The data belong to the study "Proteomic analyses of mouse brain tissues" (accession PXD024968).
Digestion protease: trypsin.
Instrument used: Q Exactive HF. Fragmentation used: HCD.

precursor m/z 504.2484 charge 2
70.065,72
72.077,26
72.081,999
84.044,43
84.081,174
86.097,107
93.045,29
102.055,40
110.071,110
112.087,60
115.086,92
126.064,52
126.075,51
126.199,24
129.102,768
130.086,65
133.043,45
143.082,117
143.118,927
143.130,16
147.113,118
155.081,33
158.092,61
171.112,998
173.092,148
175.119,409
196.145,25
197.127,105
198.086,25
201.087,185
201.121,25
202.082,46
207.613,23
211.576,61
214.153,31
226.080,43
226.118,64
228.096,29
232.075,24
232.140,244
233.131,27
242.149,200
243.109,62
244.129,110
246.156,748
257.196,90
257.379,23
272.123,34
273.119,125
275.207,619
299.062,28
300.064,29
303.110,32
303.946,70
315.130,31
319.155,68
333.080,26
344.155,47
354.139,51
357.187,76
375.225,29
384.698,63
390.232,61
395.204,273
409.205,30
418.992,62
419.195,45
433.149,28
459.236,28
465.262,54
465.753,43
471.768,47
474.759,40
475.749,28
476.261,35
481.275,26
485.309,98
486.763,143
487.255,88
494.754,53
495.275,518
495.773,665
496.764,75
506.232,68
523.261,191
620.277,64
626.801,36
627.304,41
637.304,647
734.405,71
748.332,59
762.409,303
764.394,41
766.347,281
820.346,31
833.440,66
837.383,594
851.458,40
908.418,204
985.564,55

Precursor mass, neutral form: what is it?
Taking the proton mass 1.00728 off the m/z and then multiplying by 2 gives 1006.482 Da.

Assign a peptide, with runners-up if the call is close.
VAAENQYGR
Match probability: 99%

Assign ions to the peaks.
72.081 imm. V | 171.112 b2+ | 143.118 a2+ | 637.304 y5+ | 837.383 y7+ | 175.119 y1+ | 766.347 y6+ | 395.204 y3+ | 232.140 y2+ | 908.418 y8+ | 242.149 b3+ | 523.261 y4+ | 201.087 int(AE) | 173.092 int(AE-CO) | 143.082 int(AA) | 115.086 int(AA-CO) | 506.232 y4-NH3+ | 319.155 y5++ | 620.277 y5-NH3+ | 243.109 int(NQ) | 158.092 y1-NH3+ | 112.087 imm. R-NH3 | 748.332 y6-H2O+ | 419.195 y7++ | 84.044 imm. E-H2O | 102.055 imm. E | 272.123 int(AAE) | 214.153 a3+ | 315.130 int(AEN)

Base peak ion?
m/z: 72.081 | Ion: imm. V | Description: the immonium ion of valine

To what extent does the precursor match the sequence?
The theoretical m/z is 504.2489, which gives an error of -1.0 ppm.

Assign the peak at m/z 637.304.
m/z 637.304 corresponds to y5+, i.e. the last 5 residues (NQYGR), charge 1+.

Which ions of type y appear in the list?
y1, y2, y3, y4, y5, y6, y7 and y8.